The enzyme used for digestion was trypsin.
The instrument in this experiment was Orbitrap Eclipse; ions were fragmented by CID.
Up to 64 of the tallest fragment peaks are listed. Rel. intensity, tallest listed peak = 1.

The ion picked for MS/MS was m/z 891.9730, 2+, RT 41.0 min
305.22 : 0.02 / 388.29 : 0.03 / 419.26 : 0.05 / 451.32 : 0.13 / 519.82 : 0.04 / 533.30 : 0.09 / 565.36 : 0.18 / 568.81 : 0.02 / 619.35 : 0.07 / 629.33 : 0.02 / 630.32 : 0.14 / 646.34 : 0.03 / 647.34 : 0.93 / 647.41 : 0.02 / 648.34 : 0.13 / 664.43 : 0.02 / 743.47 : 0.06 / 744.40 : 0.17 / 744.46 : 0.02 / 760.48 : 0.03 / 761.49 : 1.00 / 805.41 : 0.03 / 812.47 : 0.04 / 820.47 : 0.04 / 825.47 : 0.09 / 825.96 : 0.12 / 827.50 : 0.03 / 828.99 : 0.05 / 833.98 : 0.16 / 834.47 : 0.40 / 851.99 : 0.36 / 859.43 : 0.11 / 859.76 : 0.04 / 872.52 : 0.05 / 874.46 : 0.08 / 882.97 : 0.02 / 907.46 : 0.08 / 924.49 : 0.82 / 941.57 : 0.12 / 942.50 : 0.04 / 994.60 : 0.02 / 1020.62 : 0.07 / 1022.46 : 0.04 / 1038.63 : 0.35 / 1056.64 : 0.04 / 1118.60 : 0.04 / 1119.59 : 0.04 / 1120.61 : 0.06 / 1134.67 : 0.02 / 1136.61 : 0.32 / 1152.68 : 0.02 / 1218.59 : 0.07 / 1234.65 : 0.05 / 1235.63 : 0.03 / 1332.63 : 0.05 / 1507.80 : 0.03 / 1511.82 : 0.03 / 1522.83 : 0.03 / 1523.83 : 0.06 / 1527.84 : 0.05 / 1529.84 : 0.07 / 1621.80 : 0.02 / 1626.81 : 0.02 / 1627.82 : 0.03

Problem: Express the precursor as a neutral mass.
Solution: Evaluating 2 × (m/z − 1.00728) gives 1781.931 Da.

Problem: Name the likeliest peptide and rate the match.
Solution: (+304.21)-NNNPPT(+79.97)PVNK(+304.21)
Conf.: 99%
Close rivals: none in contention

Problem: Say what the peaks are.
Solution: 451.32 (y(1) +K(+304.21)), 565.36 (y(2) +N), 664.43 (y(3) +V), 761.49 (y(4) +P), 942.50 (y(5) +T(+79.97)), 1136.61 (y(7) +PP), 568.81 (y(7)(2+)), 419.26 (b(1) +(+304.21)-N), 533.30 (b(2) +N), 647.34 (b(3) +N), 744.40 (b(4) +P), 1022.46 (b(6) +PT(+79.97)), 1218.59 (b(8) +PV), 1332.63 (b(9) +N), 647.41 (y(3)-NH3), 743.47 (y(4)-H2O), 744.46 (y(4)-NH3), 941.57 (y(6)-H3PO4), 1038.63 (y(7)-H3PO4), 1118.60 (y(7)-H2O), 1119.59 (y(7)-NH3), 519.82 (y(7)-H3PO4(2+)), 1152.68 (y(8)-H3PO4), 629.33 (b(3)-H2O), 630.32 (b(3)-NH3), 924.49 (b(6)-H3PO4), 1120.61 (b(8)-H3PO4), 1234.65 (b(9)-H3PO4), 619.35 (a(3)), 882.97 (prec-H2O(2+)), 305.22 (tag ion)

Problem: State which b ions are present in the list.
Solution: b1, b2, b3, b4, b6, b8 and b9.

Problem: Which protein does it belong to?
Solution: Uncharacterized protein (PF3D7_0821400, Q8IB48), residues 37 to 46.

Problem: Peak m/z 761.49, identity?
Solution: m/z 761.49: y(4), the last 4 residues (PVNK), charge 1+.

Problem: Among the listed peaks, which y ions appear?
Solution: y1, y2, y3, y4, y5 and y7.